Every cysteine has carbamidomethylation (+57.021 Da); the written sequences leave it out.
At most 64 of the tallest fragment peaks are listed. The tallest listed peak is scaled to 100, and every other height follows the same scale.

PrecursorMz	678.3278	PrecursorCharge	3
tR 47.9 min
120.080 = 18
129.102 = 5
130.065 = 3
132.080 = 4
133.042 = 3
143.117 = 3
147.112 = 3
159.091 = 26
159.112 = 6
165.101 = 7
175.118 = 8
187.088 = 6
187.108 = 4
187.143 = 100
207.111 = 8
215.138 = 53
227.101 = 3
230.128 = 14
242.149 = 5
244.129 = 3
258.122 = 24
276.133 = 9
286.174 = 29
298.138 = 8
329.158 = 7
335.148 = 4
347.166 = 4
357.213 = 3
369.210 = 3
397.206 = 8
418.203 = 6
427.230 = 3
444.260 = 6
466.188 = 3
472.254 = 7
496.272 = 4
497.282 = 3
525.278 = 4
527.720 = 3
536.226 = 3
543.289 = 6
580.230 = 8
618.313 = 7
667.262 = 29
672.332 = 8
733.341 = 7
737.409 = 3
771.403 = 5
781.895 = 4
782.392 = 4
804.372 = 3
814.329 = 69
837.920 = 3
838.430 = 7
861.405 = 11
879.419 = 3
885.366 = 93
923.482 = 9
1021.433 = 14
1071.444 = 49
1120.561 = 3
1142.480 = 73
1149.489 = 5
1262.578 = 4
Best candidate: FQPEAVVLQCGADSLAGDR
Assignment confidence: secure
Modifications: only the fixed ones | Molecular formula: C86H137N25O30S | Calculated mass: 2031.9684 Da | Share of listed intensity explained: 17% | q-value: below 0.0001 | Source protein: Histone deacetylase (hda-3, G5ECH0) | Protein positions: 251-269 | Organism: Caenorhabditis elegans | Measured neutral mass: 2031.962 Da
Labelled peaks:
m/z 258.122: b2-H2O
m/z 120.080: imm F
m/z 1021.433: y10
m/z 861.405: y9
m/z 276.133: b2
m/z 175.118: y1
m/z 672.332: b6
m/z 329.158: y3-H2O
m/z 733.341: y7
m/z 618.313: y6
m/z 418.203: y4
m/z 1149.489: y11
m/z 771.403: b7
m/z 1262.578: y12
m/z 347.166: y3
m/z 133.042: imm C(cam)
m/z 804.372: y8
m/z 879.419: y17++

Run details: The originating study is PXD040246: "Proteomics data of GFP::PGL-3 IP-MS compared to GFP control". Material from Caenorhabditis elegans was analysed. Sample conditions: material: embryos; treatment: heat stress (26 °C); extract: GFP-Trap immunoprecipitation. Proteolysis was carried out with trypsin. Instrument: Orbitrap Exploris 480; fragmentation: HCD.